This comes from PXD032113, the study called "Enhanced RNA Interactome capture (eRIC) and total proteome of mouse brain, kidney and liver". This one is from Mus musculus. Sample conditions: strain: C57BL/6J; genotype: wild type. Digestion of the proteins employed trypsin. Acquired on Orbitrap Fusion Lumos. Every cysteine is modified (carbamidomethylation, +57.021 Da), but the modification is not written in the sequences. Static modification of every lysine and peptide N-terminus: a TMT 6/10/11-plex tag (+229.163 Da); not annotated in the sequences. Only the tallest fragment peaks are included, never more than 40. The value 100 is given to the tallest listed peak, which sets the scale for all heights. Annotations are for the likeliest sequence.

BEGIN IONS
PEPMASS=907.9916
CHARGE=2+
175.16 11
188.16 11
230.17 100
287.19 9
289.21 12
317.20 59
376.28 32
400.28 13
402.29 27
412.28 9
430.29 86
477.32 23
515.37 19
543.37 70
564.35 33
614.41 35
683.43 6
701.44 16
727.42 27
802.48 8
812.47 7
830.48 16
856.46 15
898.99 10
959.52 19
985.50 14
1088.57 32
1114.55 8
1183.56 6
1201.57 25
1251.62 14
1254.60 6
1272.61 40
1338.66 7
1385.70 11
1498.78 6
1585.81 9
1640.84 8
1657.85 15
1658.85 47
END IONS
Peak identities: intact tag 230.17, b2+ 430.29, b3+ 543.37, b1+ 317.20, y9+ 1272.61, b4+ 614.41, y3+ 564.35, b8+ 1088.57, y1+ 376.28, y4+ 727.42, a2+ 402.29, y8+ 1201.57, y2+ 477.32, b7+ 959.52, a3+ 515.37, b6+ 830.48, b5+ 701.44, y5+ 856.46, y6+ 985.50, b9+ 1251.62, a1+ 289.21, y10+ 1385.70, parent-H2O++ 898.99, b2-H2O+ 412.28, y7+ 1114.55, a6+ 802.48, b10+ 1338.66, b6-H2O+ 812.47, y11+ 1498.78, y9-H2O+ 1254.60, y8-H2O+ 1183.56, b5-H2O+ 683.43
Top hit: SLIASEEEYSTK, 0.99
PTMs: only the fixed ones; Molecular formula: C74[13C]8H133N15[15N]2O28; Monoisotopic mass: 1813.9715 Da; Explained intensity: 87%; Backbone bonds with an ion: 11 of 11; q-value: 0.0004; Residues the ladder does not order: none